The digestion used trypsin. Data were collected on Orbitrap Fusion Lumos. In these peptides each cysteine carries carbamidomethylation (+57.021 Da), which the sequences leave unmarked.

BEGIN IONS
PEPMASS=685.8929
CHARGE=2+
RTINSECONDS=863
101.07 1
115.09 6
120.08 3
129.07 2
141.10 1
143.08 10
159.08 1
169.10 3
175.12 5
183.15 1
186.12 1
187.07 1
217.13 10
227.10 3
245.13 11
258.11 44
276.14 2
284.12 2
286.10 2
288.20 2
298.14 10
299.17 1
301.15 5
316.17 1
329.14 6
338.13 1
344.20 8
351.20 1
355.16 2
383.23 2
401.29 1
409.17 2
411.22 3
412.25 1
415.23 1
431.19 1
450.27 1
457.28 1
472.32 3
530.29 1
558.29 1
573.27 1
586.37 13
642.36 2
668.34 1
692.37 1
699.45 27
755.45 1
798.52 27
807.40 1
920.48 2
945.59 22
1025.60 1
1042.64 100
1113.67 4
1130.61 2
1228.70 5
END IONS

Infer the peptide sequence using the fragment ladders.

A precursor at m/z 685.8929 with charge 2+ means a neutral mass of 1369.771 Da.

Reading from the C-terminal end, the y series starts at water plus a proton (19.018):
y1 175.12: +156.10 = R
y2 288.20: +113.08 = L/I
y3 401.29: +113.09 = L/I
y4 472.32: +71.03 = A
y5 586.37: +114.05 = N
y6 699.45: +113.08 = L/I
y7 798.52: +99.07 = V
y8 945.59: +147.07 = F
y9 1042.64: +97.05 = P
y10 1113.67: +71.03 = A
y11 1228.70: +115.03 = D
Difference between MH+ and the last y ion: 142.08 = maybe A + A

The b ions, taken from the N-terminus, build up from a proton (1.007):
b2 143.08: +142.07 = maybe A + A
b3 258.11: +115.03 = D
b4 329.14: +71.03 = A
b6 573.27: +244.13 = perhaps F + P, or L/I + M (order unknown)

Reading, N- to C-terminus: {142.07}DAPFVLNALLR (unresolved stretches are given as masses). Leu and Ile weigh the same, so both are written L.

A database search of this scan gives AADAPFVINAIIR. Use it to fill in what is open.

Gap 142.07 -> AA (142.074)
Its calculated mass is 1369.772 Da, and the precursor gives 1369.771.

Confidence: confident, 99%
Marked peaks: 175.12 is y1, 288.20 is y2, 401.29 is y3, 472.32 is y4, 586.37 is y5, 699.45 is y6, 798.52 is y7, 945.59 is y8, 1042.64 is y9, 1113.67 is y10, 1228.70 is y11, 143.08 is b2, 258.11 is b3, 329.14 is b4, 573.27 is b6, 115.09 is a2, 301.15 is a4, 141.10 is int(AP-CO), 159.08 is int(AD-CO), 169.10 is int(AP), 187.07 is int(AD), 217.13 is int(PF-CO), 245.13 is int(PF), 284.12 is int(DAP), 299.17 is int(INA), 316.17 is int(APF), 344.20 is int(PFV), 355.16 is int(ADAP), 412.25 is int(INAI), 415.23 is int(APFV), 431.19 is int(DAPF), 457.28 is int(PFVI), 642.36 is int(PFVINA), 120.08 is F immonium